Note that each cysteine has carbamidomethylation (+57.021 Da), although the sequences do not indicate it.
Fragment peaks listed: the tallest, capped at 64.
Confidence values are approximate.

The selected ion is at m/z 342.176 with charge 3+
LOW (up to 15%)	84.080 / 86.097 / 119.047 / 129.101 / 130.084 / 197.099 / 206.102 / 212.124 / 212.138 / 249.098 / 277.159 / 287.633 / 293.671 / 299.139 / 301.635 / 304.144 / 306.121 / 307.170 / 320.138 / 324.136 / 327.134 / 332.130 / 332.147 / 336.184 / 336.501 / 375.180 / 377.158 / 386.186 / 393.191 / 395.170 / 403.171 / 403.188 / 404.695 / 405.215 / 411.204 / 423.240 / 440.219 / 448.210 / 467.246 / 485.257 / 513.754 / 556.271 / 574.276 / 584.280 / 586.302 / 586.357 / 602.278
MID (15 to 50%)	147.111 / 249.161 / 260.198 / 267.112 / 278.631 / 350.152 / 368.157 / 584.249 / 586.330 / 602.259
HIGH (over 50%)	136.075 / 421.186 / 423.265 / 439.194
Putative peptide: EHTAYYIK
Assignment confidence: 0.99
Other candidates: -
Formula: C48H69N11O14
Backbone bonds with an ion: 6 of 7
Taxon: Homo sapiens
Order not fixed by the main ion series: E1-H2
Annotation: Imm-L/I (86.097) | y1-17 (130.084) | Imm-Y (136.075) | y1 (147.111) | y3^2 (212.138) | b2-18 (249.098) | int YI-28 (249.161) | y2 (260.198) | b2 (267.112) | int YI (277.159) | y4^2 (293.671) | b5^2 (301.635) | int YY (327.134) | parent-17^3 (336.501) | b3-18 (350.152) | b3 (368.157) | a4 (411.204) | b4-18 (421.186) | y3 (423.265) | b4 (439.194) | int YYI (440.219) | b5-18 (584.249) | y4 (586.330) | b5 (602.259)

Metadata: Taxonomy: Homo sapiens. Deep one-shot shotgun proteome profiling of an adult human dermal fibroblast cell line using a two-meter monolithic silica C18 capillary column without prefractionation. Triplicate measurements were merged to build a customised protein database for a project on iPS cells. Proteins were subjected to digestion with trypsin. For these measurements the instrument was TripleTOF 5600.